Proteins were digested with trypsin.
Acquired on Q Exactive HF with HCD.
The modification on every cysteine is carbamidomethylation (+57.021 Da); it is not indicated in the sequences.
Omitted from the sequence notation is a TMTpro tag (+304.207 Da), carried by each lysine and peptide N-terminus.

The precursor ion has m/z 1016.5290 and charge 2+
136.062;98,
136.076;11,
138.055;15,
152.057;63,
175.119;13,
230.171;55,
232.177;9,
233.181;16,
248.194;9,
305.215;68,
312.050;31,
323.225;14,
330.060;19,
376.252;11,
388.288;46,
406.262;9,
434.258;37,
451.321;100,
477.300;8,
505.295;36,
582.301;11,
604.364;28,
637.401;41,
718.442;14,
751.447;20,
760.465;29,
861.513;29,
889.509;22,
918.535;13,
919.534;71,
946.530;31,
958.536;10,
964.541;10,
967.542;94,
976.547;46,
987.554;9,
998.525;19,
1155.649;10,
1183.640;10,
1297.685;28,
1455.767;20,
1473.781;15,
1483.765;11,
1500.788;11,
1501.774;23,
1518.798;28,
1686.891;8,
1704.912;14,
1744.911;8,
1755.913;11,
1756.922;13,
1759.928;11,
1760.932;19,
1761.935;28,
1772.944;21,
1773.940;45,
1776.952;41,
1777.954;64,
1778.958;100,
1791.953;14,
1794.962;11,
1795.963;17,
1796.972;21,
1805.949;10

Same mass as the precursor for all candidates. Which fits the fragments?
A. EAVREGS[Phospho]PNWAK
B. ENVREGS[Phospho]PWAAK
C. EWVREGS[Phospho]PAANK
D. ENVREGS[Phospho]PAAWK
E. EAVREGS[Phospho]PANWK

The answer is E. Matches among the b and y ions: 8 for A, 2 for B, 2 for C, 3 for D and 10 for E.

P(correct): 99%
Peak labels:
tag ion 305.215
a1 406.262
b1 434.258
y1 451.321
a2 477.300
b2 505.295
b3 604.364
y2 637.401
y3 751.447
b4 760.465
a5 861.513
b5 889.509
a6 918.535
y5 919.534
b6 946.530
prec-H3PO4^2+ 967.542
b9-H3PO4 1183.640
b10-H3PO4 1297.685
b11-H3PO4 1483.765